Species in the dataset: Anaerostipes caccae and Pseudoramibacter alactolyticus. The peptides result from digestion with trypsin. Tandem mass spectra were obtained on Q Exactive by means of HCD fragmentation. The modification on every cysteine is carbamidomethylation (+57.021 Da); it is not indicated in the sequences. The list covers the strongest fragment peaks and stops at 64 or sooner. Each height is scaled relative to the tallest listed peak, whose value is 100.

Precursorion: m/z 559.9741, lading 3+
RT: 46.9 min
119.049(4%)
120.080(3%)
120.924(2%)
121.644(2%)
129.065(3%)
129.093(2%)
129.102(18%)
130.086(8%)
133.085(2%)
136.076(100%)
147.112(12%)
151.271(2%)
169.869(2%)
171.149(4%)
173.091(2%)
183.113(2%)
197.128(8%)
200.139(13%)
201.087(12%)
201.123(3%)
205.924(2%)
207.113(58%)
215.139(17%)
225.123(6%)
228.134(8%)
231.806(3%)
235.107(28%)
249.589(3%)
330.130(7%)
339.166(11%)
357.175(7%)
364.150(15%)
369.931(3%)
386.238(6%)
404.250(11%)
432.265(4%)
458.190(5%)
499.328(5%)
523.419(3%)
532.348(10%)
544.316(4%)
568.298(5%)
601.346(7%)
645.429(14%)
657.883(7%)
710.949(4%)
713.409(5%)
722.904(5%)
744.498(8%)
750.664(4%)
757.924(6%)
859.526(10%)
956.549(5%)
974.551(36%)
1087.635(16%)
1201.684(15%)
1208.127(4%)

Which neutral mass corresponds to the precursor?
1676.900 Da, which is the difference m/z − 1.00728 multiplied by 3.

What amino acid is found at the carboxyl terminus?
K, that is, lysine.

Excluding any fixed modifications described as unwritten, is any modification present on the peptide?
No.

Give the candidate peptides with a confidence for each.
YAEINLDDVLKGTVK
Estimated probability: 99%

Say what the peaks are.
y1-H2O (129.102), y1-NH3 (130.086), immonium Y (136.076), y1 (147.112), internal-AE-CO (173.091), internal-TV-H2O (183.113), internal-IN-CO (200.139), internal-AE (201.087), internal-TV (201.123), a2 (207.113), internal-IN (228.134), b2 (235.107), internal-DDV (330.130), internal-EIN-H2O (339.166), internal-EIN (357.175), b3 (364.150), y4-H2O (386.238), y4 (404.250), internal-NLDD (458.190), y5 (532.348), y10++ (544.316), y11++ (601.346), y6 (645.429), y12++ (657.883), y13-H2O++ (713.409), y7 (744.498), y14++ (757.924), y8 (859.526), y9-H2O (956.549), y9 (974.551), y10 (1087.635), y11 (1201.684)